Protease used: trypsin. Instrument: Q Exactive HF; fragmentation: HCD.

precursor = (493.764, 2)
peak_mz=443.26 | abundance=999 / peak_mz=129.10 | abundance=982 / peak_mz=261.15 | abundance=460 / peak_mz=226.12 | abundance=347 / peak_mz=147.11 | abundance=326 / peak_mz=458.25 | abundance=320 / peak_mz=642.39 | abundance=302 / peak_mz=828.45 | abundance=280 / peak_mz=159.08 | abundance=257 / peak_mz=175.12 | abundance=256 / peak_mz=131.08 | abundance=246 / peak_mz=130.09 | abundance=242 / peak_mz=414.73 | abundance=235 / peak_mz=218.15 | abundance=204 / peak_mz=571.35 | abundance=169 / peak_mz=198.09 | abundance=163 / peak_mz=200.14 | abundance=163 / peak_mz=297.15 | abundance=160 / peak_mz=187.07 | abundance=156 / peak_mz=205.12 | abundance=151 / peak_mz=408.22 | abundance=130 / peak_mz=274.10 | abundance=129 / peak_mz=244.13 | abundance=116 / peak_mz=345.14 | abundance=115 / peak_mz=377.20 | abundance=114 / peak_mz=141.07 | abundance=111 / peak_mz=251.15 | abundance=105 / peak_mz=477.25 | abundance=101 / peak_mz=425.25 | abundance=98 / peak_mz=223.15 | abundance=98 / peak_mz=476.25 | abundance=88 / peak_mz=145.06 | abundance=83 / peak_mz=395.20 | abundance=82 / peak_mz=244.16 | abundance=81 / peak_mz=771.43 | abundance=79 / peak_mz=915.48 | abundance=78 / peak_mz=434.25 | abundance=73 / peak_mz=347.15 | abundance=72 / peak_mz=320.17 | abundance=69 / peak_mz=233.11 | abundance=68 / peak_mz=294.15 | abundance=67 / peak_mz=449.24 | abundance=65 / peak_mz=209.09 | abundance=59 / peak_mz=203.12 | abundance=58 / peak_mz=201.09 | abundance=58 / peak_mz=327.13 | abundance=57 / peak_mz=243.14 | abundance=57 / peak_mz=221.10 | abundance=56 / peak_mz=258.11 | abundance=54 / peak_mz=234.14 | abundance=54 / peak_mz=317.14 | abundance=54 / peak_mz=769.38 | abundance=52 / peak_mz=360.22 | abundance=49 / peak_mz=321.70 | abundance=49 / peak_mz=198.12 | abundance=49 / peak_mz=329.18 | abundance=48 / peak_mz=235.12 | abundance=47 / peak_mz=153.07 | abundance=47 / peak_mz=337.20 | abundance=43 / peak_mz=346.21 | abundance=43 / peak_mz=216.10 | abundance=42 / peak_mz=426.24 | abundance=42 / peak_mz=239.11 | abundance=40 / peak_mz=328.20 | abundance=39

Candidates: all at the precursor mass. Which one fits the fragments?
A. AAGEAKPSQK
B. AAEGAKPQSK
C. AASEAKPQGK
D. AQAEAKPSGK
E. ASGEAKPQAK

ASGEAKPQAK, choice E. Looking at matched b and y ions, we get 3 for A, 5 for B, 3 for C, 3 for D and 16 for E.

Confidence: 99%
Peaks accounted for: 129.10 y1-H2O, 130.09 y1-NH3, 131.08 a2, 141.07 b2-H2O, 145.06 internal SG, 147.11 y1, 159.08 b2, 187.07 internal GE, 198.09 b3-H2O, 200.14 y2-H2O, 201.09 internal EA, 216.10 b3, 218.15 y2, 226.12 internal PQ, 258.11 internal GEA, 274.10 internal SGE, 297.15 internal PQA, 317.14 a4, 321.70 y6^2, 327.13 b4-H2O, 328.20 y3-H2O, 329.18 y3-NH3, 345.14 b4, 346.21 y3, 414.73 y8^2, 425.25 y4-H2O, 443.26 y4, 449.24 y9-H2O^2, 458.25 y9^2, 571.35 y5, 642.39 y6, 769.38 b8, 771.43 y7, 828.45 y8, 915.48 y9